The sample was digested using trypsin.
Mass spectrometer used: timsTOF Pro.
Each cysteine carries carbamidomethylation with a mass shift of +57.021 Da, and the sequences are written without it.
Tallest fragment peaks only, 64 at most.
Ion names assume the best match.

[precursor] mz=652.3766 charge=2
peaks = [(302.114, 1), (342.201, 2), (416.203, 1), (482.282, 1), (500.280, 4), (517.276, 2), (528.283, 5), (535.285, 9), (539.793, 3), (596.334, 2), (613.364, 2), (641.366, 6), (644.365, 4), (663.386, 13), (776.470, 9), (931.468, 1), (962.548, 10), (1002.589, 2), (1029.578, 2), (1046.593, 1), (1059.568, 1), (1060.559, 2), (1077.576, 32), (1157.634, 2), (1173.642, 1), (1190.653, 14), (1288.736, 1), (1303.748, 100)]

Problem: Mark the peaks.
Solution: 302.11 internal DW | 342.20 b3 | 517.28 y4-H2O | 528.28 b4 | 535.29 y4 | 641.37 b5 | 663.39 y5 | 776.47 y6 | 962.55 y7 | 1029.58 b8 | 1059.57 y8-H2O | 1060.56 y8-NH3 | 1077.58 y8 | 1157.63 b9 | 1173.64 y9-NH3 | 1190.65 y9 | 1303.75 p

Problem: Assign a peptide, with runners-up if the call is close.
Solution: ILDWIKPYQK (high, 99%)

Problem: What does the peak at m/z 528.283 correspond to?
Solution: The peak at m/z 528.283 is the ion b4, which here means the first 4 residues (ILDW), charge 1+.